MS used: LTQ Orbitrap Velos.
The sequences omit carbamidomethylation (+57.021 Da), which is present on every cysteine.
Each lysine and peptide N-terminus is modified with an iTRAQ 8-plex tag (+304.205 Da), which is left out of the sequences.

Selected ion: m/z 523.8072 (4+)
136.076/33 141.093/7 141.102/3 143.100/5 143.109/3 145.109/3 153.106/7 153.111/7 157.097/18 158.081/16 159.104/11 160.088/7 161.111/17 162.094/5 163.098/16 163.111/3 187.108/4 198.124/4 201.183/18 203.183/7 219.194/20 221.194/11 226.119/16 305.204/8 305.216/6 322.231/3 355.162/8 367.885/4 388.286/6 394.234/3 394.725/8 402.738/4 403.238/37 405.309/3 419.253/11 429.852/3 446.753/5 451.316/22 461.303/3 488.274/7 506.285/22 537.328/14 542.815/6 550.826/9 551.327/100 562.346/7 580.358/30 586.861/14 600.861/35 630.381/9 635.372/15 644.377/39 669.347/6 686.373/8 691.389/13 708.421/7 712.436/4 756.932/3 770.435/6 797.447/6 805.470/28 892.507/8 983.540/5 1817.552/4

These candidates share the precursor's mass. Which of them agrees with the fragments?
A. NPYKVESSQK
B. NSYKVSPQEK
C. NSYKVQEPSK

B
Matches (b and y ions) = 2 for A, 15 for B and 9 for C.

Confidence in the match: 99%
Ion assignments: immonium Y 136.076, internal VS 187.108, internal PQ-28 198.124, internal PQ 226.119, intact tag 305.216, internal PQE 355.162, y(4)-18^2 394.234, y(4)-17^2 394.725, y(4)^2 403.238, b(1) 419.253, y(5)^2 446.753, y(1) 451.316, b(2)-18 488.274, b(2) 506.285, b(4)-17^2 542.815, b(4)^2 551.327, y(2)-18 562.346, y(2) 580.358, b(5)^2 600.861, b(6)-18^2 635.372, b(6)^2 644.377, b(3) 669.347, y(3)-17 691.389, y(3) 708.421, y(7)^2 712.436, b(8)^2 756.932, y(4) 805.470, y(5) 892.507